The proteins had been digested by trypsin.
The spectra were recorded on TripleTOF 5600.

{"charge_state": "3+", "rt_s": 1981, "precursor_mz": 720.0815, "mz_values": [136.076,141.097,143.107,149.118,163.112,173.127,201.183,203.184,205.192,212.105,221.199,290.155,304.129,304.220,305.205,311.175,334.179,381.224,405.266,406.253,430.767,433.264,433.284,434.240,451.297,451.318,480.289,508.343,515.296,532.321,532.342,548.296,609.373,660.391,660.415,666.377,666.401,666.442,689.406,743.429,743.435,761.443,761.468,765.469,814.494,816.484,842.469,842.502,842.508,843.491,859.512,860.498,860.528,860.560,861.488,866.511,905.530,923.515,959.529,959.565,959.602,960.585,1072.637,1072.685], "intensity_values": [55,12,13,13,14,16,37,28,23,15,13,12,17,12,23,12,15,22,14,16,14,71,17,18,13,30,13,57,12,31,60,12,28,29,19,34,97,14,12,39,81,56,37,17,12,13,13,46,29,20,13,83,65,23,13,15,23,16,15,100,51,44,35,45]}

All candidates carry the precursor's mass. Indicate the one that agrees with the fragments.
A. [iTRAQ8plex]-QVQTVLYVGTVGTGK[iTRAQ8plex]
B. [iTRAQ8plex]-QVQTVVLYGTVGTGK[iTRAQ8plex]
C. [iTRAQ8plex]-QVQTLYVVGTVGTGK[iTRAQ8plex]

Candidate B. Totals of matched b and y ions: 10 for A, 12 for B and 9 for C.

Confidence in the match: 90%
Peaks accounted for: y(1) = 451.318; y(2) = 508.343; y(3) = 609.373; y(4) = 666.401; y(5) = 765.469; y(6) = 866.511; b(1) = 433.264; b(2) = 532.342; b(3) = 660.391; b(4) = 761.443; b(5) = 860.528; b(6) = 959.565; b(7) = 1072.685; y(7)-H2O = 905.530; b(4)-H2O = 743.435; b(5)-H2O = 842.502; b(5)-NH3 = 843.491; a(1) = 405.266; immonium Y = 136.076